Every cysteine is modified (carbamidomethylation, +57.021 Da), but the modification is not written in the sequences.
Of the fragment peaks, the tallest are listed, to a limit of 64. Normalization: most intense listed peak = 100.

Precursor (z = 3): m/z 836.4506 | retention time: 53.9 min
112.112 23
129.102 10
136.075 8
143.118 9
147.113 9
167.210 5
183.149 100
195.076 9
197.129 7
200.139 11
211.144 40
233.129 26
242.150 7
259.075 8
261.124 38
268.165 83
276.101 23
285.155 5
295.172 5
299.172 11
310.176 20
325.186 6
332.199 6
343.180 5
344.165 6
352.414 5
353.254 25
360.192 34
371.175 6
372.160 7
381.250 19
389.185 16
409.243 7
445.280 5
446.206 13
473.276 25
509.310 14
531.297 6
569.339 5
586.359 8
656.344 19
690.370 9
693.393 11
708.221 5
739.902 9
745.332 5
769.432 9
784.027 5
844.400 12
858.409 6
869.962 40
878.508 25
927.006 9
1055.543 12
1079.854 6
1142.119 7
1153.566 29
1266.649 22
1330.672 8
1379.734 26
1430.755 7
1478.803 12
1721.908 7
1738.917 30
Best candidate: (+26)-ALGIQM(ox)IPYVLICDGKGNIVYK
P(correct): 0.90
PTMs: an acetaldehyde adduct on the N-terminus and oxidation on M6
Calculated monoisotopic mass: 2506.3328 Da
Precursor mass error: -1.1 ppm
Backbone bonds with an ion: 15 of 21
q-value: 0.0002
Precursor neutral mass: 2506.330 Da
Stretches of unproven order: A1-L2, P8-Y9, C13-D14, G15-K16, G17-I19
Labelled peaks:
147.113: y1+
310.176: y2+
409.243: y3+
693.393: y6+
878.508: y8+
1153.566: y10+
1266.649: y11+
1379.734: y12+
690.370: y12++
1478.803: y13+
739.902: y13++
1738.917: y15+
869.962: y15++
211.144: b2+
268.165: b3+
381.250: b4+
509.310: b5+
656.344: b6+
769.432: b7+
129.102: y1-H2O+
1055.543: y18-NH3++
183.149: a2+
353.254: a4+
233.129: internal PY-CO
242.150: internal IQ
261.124: internal PY
276.101: internal QM(ox)
285.155: internal GNI
299.172: internal GIQ
360.192: internal PYV
389.185: internal IQM(ox)
446.206: internal GIQM(ox)
473.276: internal IPYV
586.359: internal PYVLI
136.075: immonium Y

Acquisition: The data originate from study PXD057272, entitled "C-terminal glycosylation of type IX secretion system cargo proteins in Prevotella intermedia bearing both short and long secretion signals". The sample was prepared from Prevotella intermedia ATCC 25611 = DSM 20706. Sample details: strain: ATCC 25611; medium: brain-heart infusion and tryptic soy broth with hemin, vitamin K and cysteine; time: 24 h growth. For digestion, trypsin was used. Acquired on Orbitrap Fusion Lumos.